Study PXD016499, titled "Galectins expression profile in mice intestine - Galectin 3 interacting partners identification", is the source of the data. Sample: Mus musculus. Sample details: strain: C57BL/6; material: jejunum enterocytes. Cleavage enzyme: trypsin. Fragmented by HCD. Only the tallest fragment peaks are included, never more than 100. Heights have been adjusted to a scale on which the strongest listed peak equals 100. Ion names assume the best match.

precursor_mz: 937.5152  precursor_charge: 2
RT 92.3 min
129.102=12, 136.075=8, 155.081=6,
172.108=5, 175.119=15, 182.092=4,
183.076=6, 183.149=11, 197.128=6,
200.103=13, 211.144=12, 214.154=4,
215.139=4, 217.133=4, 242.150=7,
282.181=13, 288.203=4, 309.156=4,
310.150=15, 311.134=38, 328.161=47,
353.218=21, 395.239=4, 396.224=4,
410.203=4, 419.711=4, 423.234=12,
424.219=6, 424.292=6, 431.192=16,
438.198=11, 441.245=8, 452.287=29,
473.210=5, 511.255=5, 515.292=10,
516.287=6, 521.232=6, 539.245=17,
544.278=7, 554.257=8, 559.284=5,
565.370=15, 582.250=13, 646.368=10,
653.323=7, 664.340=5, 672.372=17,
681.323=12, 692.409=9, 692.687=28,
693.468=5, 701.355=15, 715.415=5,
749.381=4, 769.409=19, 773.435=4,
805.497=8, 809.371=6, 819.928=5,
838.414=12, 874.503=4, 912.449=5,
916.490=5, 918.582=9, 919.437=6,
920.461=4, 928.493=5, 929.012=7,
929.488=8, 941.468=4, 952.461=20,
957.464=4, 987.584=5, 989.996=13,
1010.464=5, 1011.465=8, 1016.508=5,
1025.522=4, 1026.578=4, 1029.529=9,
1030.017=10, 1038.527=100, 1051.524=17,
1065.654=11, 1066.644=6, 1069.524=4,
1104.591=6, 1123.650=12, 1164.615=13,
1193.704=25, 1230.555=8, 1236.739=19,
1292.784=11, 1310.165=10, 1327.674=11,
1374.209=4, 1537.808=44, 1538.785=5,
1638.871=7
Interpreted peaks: immonium Y at 136.08 | y1 at 175.12 | b2-18 at 197.13 | b2 at 215.14 | y2 at 288.20 | a5 at 554.26 | b5 at 582.25 | a6 at 653.32 | b11-18^2 at 664.34 | b6 at 681.32 | y5 at 692.41 | y11^2 at 715.42 | y6 at 805.50 | b7 at 809.37 | y7 at 918.58 | p-18^2 at 928.49 | p-17^2 at 929.01 | b9-18 at 1051.52 | y8 at 1065.65 | b9 at 1069.52 | b10-18 at 1164.62 | y9 at 1193.70 | y10 at 1292.78 | b11-18 at 1327.67
Putative peptide: LTDDHVQFLIYQILR, firm, 99%
Mods: none
Elemental formula: C87H136N22O24
Calculated mass: 1873.0098 Da
Bond coverage: 10 of 14
Protein: Mitogen-activated protein kinase 14 (Mapk14, P47811)
Position in protein: 122-136
Order not fixed by the main ion series: L1-T2, Y11-I13